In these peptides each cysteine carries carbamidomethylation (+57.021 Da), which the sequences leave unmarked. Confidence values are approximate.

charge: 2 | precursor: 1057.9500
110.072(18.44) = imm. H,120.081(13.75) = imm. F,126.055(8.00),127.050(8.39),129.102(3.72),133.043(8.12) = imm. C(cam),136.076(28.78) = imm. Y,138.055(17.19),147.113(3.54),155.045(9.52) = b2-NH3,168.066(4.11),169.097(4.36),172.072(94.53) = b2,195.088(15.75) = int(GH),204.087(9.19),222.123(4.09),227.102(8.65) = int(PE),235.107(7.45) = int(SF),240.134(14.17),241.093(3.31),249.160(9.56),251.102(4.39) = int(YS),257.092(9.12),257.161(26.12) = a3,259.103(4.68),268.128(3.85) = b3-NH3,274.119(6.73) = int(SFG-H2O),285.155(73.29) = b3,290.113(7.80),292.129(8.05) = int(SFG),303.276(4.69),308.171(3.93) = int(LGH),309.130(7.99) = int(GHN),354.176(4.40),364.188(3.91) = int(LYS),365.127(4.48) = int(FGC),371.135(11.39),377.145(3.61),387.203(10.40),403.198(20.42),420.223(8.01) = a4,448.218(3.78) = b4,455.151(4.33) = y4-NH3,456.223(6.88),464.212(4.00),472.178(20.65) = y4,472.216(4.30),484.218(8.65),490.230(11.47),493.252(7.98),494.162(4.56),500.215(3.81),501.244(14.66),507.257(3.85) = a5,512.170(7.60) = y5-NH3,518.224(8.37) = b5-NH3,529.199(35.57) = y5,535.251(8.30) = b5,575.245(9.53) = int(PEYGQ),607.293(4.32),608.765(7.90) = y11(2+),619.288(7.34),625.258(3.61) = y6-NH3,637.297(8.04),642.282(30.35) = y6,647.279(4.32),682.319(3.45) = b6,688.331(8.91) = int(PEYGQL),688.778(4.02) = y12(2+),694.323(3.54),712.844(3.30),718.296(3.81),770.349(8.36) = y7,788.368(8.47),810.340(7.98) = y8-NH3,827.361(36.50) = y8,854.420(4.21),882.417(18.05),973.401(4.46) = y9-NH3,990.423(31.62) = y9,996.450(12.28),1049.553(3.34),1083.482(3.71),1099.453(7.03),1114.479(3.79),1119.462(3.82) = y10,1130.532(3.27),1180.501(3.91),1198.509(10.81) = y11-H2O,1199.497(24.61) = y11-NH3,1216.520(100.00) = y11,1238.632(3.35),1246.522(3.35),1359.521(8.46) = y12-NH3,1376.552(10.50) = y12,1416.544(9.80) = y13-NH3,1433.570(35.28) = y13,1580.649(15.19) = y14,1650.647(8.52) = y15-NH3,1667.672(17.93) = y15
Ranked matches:
1) GNLYSFGCPEYGQLGHNSD: 99%
Modifications: only the fixed ones
Chemical formula: C91H127N25O32S
Theoretical neutral mass: 2113.8800 Da
Mass error: +2.6 ppm
Bond coverage: 14 of 18
Source protein: Protein RCC2 (RCC2, Q9P258)
Residues: 273-291
Taxon: Homo sapiens

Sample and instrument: The sample derives from Homo sapiens. The sample: strain: HEK293; material: cells; extract: total proteome; method: SILAC labelling; fraction: 09. The fragmentation method was HCD.